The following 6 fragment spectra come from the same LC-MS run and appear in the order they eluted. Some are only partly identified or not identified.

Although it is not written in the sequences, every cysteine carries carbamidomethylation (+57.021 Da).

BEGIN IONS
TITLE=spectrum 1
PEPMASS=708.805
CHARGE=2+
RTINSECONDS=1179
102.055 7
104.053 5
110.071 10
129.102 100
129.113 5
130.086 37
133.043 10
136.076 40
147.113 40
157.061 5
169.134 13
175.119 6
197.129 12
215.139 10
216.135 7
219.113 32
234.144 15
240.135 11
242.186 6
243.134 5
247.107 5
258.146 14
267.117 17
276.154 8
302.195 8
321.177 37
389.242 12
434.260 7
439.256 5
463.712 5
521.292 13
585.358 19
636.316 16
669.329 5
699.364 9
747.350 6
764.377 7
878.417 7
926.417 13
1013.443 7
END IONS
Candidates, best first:
1) ELCSPCHDELR with an M+1 precursor (moderate, 75%)
Peak identities: y1 = 175.119, y5 = 669.329, y7 = 926.417, y7^2 = 463.712, y8 = 1013.443, b2 = 243.134, a1 = 102.055, a2 = 215.139, immonium H = 110.071, immonium R = 129.113, immonium C(cam) = 133.043

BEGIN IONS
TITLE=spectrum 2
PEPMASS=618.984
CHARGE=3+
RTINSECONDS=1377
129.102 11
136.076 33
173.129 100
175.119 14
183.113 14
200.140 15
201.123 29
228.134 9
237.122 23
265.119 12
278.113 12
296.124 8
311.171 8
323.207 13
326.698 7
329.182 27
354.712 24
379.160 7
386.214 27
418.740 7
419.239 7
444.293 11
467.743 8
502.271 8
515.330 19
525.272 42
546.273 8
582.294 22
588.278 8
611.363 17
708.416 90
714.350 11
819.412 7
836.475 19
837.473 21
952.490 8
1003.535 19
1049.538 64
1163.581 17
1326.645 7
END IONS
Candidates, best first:
1) SIQVTYNPS[Formyl]EPPKPNR (strong, 90%)
Formula: C81H127N23O27 | Intensity explained: 80% | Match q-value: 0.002
Peak identities: y1 = 175.119, y3 = 386.214, y5 = 611.363, y6 = 708.416, y6^2 = 354.712, y8 = 952.490, y9 = 1049.538, y9^2 = 525.272, y10 = 1163.581, y10^2 = 582.294, y11 = 1326.645, y12^2 = 714.350, b2 = 201.123, b3 = 329.182, y8-H2O^2 = 467.743, b2-H2O = 183.113, b3-H2O = 311.171, a2 = 173.129, internal-QV-CO = 200.140, internal-QV = 228.134, internal-TY-CO = 237.122, internal-TY = 265.119, internal-YN = 278.113, internal-PPK = 323.207, internal-TYN = 379.160, immonium Y = 136.076

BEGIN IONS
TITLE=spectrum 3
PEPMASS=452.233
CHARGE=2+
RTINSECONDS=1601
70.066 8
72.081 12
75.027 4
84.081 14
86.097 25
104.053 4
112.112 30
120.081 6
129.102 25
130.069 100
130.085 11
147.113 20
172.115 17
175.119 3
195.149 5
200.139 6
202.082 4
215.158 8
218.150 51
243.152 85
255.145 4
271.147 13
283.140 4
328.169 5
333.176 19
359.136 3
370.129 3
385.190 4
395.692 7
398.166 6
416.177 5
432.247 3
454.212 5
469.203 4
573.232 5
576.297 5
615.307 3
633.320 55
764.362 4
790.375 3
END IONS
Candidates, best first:
1) [Delta:H(2)C(2)]-IMGGSVDAK (moderate, 75%)
Peak identities: y1 = 147.113, y2 = 218.150, y3 = 333.176, y4 = 432.247, y6 = 576.297, y7 = 633.320, y8 = 764.362, b2 = 271.147, b3 = 328.169, b4 = 385.190, y1-H2O = 129.102, y1-NH3 = 130.085, y2-H2O = 200.139, y7-H2O = 615.307, b5-H2O = 454.212, a1 = 112.112, a2 = 243.152, internal-GGS = 202.082, immonium V = 72.081, immonium K-NH3 = 84.081, immonium L/I = 86.097, immonium M = 104.053

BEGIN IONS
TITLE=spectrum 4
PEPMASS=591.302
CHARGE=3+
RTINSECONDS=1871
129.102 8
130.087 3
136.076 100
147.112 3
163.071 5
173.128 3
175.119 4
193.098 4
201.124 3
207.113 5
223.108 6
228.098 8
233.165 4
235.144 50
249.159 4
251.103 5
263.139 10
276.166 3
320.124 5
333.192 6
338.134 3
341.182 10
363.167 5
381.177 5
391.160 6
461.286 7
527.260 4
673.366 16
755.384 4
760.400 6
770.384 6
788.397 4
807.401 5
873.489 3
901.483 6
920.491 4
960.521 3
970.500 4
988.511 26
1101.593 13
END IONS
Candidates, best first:
1) YVASSYLSLS[Formyl]PDKWK (moderate, 80%)
2) YVASSYLS[Formyl]LSPDKWK (very weak, 10%)
Positional isomers that this scan does not fully resolve.
Peak identities (top candidate): y1 = 147.112, y2 = 333.192, y3 = 461.286, y5 = 673.366, y6 = 788.397, y7 = 901.483, y8 = 988.511, y9 = 1101.593, y13^2 = 755.384, b2 = 263.139, y1-H2O = 129.102, y1-NH3 = 130.087, y6-H2O = 770.384, y8-H2O = 970.500, a2 = 235.144, internal-LS-CO = 173.128, internal-LS = 201.124, internal-SY-CO = 223.108, internal-SY = 251.103, internal-SSY-H2O = 320.124, internal-SSY = 338.134, internal-PDK = 341.182, internal-PDKW = 527.260, immonium Y = 136.076

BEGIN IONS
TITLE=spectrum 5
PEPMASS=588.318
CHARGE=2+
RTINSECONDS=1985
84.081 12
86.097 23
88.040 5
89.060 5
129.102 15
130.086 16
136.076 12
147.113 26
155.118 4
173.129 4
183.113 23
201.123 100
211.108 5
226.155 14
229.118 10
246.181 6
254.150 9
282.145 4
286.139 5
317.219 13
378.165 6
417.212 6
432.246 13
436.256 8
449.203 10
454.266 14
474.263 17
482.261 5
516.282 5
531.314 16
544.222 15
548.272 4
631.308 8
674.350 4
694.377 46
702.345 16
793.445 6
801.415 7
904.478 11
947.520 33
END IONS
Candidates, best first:
1) DLAT[Dehydrated]VYVDAVK (moderate, 80%)
2) D[Dehydrated]LATVYVDAVK (very weak, 5%)
Positional isomers that this scan does not fully resolve.
Peak identities (top candidate): y1 = 147.113, y2 = 246.181, y3 = 317.219, y4 = 432.246, y5 = 531.314, y6 = 694.377, y7 = 793.445, y9 = 947.520, y9^2 = 474.263, b2 = 229.118, b5 = 482.261, y1-H2O = 129.102, y1-NH3 = 130.086, b2-H2O = 211.108, b3-H2O = 282.145, a1 = 88.040, a2 = 201.123, a5 = 454.266, internal-T[Dehydrated]V-CO = 155.118, internal-T[Dehydrated]V = 183.113, internal-AT[Dehydrated]V = 254.150, internal-VDA = 286.139, internal-YVD = 378.165, internal-AT[Dehydrated]VY = 417.212, internal-YVDA = 449.203, immonium K-NH3 = 84.081, immonium L/I = 86.097, immonium Y = 136.076

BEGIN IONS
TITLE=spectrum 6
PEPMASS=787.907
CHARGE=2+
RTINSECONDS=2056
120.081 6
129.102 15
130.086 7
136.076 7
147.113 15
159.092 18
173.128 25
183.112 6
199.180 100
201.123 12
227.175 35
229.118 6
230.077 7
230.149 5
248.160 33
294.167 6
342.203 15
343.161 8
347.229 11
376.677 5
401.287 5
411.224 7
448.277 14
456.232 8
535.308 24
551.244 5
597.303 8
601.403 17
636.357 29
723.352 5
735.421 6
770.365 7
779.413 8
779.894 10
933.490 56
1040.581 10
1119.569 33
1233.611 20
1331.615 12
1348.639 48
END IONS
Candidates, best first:
1) LLDNWD[Dehydrated]SLTSTVTK (weak, 55%)
2) LLDNWDS[Dehydrated]LTSTVTK (very weak, 30%)
Positional isomers that this scan does not fully resolve.
Peak identities (top candidate): y1 = 147.113, y2 = 248.160, y3 = 347.229, y4 = 448.277, y5 = 535.308, y6 = 636.357, y9 = 933.490, y10 = 1119.569, y11 = 1233.611, y12 = 1348.639, b2 = 227.175, b3 = 342.203, y1-H2O = 129.102, y1-NH3 = 130.086, y2-H2O = 230.149, y12-NH3 = 1331.615, a2 = 199.180, internal-SL-CO = 173.128, internal-SL-H2O = 183.112, internal-SL = 201.123, internal-LD = 229.118, internal-DN = 230.077, internal-LDN = 343.161, immonium W = 159.092

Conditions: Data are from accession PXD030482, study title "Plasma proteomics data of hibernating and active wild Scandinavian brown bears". The biological material was derived from Ursus arctos arctos. Digest: trypsin. Setup: Q Exactive HF, HCD.